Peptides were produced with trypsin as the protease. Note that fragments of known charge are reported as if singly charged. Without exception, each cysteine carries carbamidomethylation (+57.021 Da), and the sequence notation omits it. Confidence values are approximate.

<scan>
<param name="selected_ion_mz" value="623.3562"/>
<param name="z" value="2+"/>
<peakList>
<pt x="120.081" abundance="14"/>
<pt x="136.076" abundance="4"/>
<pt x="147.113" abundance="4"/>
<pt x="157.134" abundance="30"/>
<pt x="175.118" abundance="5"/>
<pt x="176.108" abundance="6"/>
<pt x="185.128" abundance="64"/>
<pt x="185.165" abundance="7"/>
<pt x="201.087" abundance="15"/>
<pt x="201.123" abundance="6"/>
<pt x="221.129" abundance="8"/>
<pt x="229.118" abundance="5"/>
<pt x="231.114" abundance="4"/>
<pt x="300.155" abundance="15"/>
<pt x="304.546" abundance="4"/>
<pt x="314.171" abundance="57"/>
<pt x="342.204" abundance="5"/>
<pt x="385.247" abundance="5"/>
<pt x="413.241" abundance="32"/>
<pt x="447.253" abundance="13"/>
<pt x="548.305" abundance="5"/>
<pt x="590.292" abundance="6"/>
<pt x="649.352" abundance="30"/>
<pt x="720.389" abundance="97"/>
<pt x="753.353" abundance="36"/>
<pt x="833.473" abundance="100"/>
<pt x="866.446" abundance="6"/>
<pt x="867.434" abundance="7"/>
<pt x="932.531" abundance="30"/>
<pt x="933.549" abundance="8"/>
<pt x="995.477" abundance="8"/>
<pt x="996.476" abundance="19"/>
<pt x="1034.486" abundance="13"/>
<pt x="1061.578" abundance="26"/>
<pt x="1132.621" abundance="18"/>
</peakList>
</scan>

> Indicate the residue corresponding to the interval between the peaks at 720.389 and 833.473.
The distance between the peaks is 113.084, which fits the residue mass of leucine or isoleucine (L/I), 113.084.

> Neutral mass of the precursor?
1244.698 Da [(m/z − 1.00728) × 2].

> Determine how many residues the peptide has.
12 residues.

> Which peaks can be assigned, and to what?
y1 +K: 147.11
y4 +TQA: 447.25
y5 +T: 548.31
y6 +T: 649.35
y7 +A: 720.39
y8 +I: 833.47
y10 +EV: 1061.58
y11 +A: 1132.62
b2 +IA: 185.13
b3 +E: 314.17
b4 +V: 413.24
y2-NH3: 201.12
a2: 157.13
a4: 385.25
AE internal: 201.09
EV internal: 229.12
AEV internal: 300.16
EVI internal: 342.20

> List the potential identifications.
  IAEVIATTTQAK - 0.99